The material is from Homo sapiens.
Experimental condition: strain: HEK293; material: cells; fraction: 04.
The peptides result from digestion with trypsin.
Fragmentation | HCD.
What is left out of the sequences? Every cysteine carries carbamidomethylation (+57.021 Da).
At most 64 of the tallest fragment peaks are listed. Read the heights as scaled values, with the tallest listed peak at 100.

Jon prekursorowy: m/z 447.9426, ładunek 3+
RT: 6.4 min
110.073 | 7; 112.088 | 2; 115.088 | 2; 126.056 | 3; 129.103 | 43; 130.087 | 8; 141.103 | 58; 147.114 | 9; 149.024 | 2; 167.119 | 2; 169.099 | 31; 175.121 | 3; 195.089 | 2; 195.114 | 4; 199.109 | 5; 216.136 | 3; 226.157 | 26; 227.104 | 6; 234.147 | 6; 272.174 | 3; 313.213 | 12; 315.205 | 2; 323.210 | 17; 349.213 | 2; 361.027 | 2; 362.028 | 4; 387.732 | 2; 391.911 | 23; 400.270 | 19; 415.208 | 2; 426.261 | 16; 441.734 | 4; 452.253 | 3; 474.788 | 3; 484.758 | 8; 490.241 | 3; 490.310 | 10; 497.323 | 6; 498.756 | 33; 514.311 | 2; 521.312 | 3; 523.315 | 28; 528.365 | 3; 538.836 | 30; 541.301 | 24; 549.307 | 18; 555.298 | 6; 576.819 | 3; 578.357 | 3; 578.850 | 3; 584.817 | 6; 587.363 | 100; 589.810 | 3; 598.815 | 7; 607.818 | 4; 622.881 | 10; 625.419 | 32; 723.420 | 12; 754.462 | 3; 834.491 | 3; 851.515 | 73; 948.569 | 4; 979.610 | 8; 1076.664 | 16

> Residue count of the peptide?
12 residues long.

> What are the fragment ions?
imm. R-NH3: 112.088
y1-H2O: 129.103
y1-NH3: 130.087
a2: 141.103
y1: 147.114
PP-CO internal: 167.119
b2: 169.099
PP internal: 195.114
PE-CO internal: 199.109
PK internal: 226.157
PE internal: 227.104
y5(2+): 313.213
PPK internal: 323.210
y10(3+): 391.911
y3: 400.270
y7(2+): 426.261
PKPE internal: 452.253
y8(2+): 490.310
y4: 528.365
y9(2+): 538.836
PPKPE internal: 549.307
y10-H2O(2+): 578.357
y10-NH3(2+): 578.850
y10(2+): 587.363
y11(2+): 622.881
y5: 625.419
y6: 754.462
y7-NH3: 834.491
y7: 851.515
y8: 979.610
y9: 1076.664

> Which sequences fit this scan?
  PAPPKPEPKPRK: good
  PAPPKPEPRPKK: speculative
Different peptides fit this precursor.